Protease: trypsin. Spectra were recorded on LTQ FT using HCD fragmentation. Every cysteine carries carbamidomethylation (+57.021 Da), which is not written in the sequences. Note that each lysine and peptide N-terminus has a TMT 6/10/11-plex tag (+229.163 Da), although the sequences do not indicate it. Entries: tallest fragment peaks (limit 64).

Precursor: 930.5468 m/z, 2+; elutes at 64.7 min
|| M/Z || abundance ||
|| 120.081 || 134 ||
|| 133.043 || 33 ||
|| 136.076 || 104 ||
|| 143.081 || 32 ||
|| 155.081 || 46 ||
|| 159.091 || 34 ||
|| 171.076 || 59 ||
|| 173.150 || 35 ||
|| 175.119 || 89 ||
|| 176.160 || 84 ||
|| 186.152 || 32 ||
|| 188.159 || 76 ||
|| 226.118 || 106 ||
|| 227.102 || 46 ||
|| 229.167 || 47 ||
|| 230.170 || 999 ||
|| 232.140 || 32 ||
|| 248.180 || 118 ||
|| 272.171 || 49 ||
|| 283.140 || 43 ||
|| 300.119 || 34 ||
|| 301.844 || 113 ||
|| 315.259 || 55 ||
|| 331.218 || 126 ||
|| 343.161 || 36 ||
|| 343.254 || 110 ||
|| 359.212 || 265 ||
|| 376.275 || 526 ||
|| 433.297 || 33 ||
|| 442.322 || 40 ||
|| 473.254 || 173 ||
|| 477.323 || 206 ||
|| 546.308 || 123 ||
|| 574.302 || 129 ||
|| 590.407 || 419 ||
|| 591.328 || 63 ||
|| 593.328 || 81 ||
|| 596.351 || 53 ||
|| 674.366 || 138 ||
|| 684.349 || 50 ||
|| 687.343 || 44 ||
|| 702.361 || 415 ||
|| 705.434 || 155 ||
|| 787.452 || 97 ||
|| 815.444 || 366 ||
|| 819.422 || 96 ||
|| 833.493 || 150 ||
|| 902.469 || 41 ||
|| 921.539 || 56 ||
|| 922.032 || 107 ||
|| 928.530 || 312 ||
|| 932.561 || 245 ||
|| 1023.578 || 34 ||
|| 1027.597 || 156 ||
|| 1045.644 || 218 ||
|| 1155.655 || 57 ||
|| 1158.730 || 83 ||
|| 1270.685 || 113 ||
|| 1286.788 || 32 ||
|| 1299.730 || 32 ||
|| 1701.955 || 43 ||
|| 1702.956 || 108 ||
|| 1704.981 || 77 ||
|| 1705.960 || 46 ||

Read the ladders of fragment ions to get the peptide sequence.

A neutral mass of 1859.079 Da follows from the precursor at m/z 930.5468 with charge 2+.

The y ladder begins at 19.018 (water plus a proton) and is read from the C-terminus:
y1 376.275: +357.257 = K(+229.16)
y2 477.323: +101.048 = T
y3 590.407: +113.084 = L/I
y4 705.434: +115.027 = D
y5 833.493: +128.059 = Q
y6 932.561: +99.068 = V
y7 1045.644: +113.083 = L/I
y8 1158.730: +113.086 = L/I
y9 1286.788: +128.058 = Q
What remains between the final y ion and the whole peptide (MH+)? 573.30 = a gap (residues unknown)

Starting from a proton (1.007), the b series reads from the N-terminus:
b1 359.212: +358.205 = E with the terminal +229.16
b2 473.254: +114.042 = N
b3 574.302: +101.048 = T
b4 702.361: +128.059 = Q
b5 815.444: +113.083 = L/I
b6 928.530: +113.086 = L/I
b7 1027.597: +99.067 = V
b8 1155.655: +128.058 = Q
b9 1270.685: +115.030 = D
Last b ion to whole peptide (MH+, less water): 571.39 = a gap (residues unknown)

The peptide comes out as ENTQIIVQDLTK, calculated mass 1859.077 Da. These steps cannot tell L from I.

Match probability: 99%
Fragment ions: tag ion 230.170; y1 376.275; y3 590.407; b4 702.361; b5 815.444; b6 928.530; b1 359.212; y6 932.561; y7 1045.644; y2 477.323; b2 473.254; b7 1027.597; y4 705.434; y5 833.493; a4 674.366; b3 574.302; a1 331.218; a3 546.308; b9 1270.685; precursor-17^2 922.032; a5 787.452; y8 1158.730; b8 1155.655; precursor-18^2 921.539; b4-18 684.349; int VQD 343.161; y9 1286.788